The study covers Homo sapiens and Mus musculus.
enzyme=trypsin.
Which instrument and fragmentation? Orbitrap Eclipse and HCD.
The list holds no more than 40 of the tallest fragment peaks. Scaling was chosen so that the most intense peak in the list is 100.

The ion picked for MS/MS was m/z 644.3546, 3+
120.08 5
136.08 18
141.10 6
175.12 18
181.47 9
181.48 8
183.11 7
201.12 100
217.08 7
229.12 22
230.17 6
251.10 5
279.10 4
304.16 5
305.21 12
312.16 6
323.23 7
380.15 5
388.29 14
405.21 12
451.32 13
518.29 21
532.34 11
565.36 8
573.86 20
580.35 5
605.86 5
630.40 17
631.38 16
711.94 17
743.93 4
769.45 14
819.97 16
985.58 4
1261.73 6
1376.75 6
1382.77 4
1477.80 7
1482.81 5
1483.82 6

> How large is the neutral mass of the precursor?
Mass (neutral) 1930.042 Da, computed as (m/z − 1.00728) × 3.

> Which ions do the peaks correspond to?
175.12 is y(1) +R, 304.16 is y(2) +E, 405.21 is y(3) +T, 518.29 is y(4) +L, 631.38 is y(5) +I, 532.34 is y(6) 2+ +K(tmtpro), 605.86 is y(7) 2+ +M(ox), 743.93 is y(9) 2+ +YL, 229.12 is b(2) +DL, 573.86 is y(7)-CH4SO 2+, 711.94 is y(9)-CH4SO 2+, 312.16 is b(3)-H2O, 201.12 is a(2), 217.08 is internal TD, 251.10 is internal DY-CO, 279.10 is internal DY, 380.15 is internal TDY, 580.35 is internal M(ox)K(tmtpro), 136.08 is immonium Y, 305.21 is intact tag

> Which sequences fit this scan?
DLTDYLM(ox)K(tmtpro)ILTER
Estimated probability: 99%

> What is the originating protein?
Actin, cytoplasmic 2 (ACTG1, P63261, Homo sapiens), residues 184 to 196 (other genes whose proteins hold it: 14).

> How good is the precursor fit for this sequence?
From the calculated m/z, 644.3541, an error of +0.7 ppm follows.